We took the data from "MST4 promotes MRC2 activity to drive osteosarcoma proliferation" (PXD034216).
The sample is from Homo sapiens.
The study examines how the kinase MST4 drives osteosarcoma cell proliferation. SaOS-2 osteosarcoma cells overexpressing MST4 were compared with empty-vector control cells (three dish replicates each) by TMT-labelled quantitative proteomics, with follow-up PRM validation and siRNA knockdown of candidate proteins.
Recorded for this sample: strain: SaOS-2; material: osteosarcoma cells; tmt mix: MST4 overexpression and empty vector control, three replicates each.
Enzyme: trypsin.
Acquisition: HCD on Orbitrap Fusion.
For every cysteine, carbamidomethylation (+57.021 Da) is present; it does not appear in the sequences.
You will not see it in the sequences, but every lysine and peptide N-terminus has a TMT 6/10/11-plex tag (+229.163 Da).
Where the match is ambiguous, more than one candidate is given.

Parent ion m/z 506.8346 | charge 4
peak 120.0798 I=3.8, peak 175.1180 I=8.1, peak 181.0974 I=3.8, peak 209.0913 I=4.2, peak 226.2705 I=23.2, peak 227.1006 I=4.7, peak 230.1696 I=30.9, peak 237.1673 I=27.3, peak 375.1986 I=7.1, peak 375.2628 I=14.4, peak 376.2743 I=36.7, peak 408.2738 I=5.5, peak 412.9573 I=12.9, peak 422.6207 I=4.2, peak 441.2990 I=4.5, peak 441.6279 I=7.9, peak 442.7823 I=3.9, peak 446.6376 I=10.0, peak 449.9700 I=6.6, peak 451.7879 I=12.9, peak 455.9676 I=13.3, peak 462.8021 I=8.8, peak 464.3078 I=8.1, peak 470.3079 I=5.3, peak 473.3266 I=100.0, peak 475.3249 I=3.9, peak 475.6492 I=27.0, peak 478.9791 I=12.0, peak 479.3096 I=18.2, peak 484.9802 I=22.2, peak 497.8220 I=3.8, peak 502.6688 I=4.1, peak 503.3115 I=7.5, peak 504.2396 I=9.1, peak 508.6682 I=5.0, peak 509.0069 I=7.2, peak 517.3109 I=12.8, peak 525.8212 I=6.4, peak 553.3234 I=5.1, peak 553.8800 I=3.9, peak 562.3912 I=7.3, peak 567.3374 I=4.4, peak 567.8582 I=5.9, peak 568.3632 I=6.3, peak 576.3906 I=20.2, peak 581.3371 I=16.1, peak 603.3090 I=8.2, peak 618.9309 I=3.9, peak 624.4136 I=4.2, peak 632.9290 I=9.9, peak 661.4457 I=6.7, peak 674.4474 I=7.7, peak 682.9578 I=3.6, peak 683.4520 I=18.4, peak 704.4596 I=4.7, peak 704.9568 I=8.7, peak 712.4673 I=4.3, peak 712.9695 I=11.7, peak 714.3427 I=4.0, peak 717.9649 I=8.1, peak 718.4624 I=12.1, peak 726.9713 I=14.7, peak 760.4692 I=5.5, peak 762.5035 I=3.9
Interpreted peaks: y1 +K at 376.27; y2 +P at 473.33; y2++ at 237.17; y5 +TSV at 760.47; b6++ at 576.39; b7++ +I at 632.93; b8++ +T at 683.45; b8+++ at 455.97; b9++ +S at 726.97; b9+++ at 484.98; y9-NH3++ at 712.47; b3-NH3 at 567.34; b4-NH3++ at 462.80; b7-NH3++ at 624.41; b8-H2O++ at 674.45; b9-H2O++ at 717.96; b9-NH3++ at 718.46; intact tag at 230.17
Leading candidate: TRPKPIITSVPK
ID confidence: 95%
Calculated mass: 2023.3126 Da
Precursor error: -1.6 ppm
Matched intensity: 49%
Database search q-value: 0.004
Species: Homo sapiens
Stretches of unproven order: T1-I6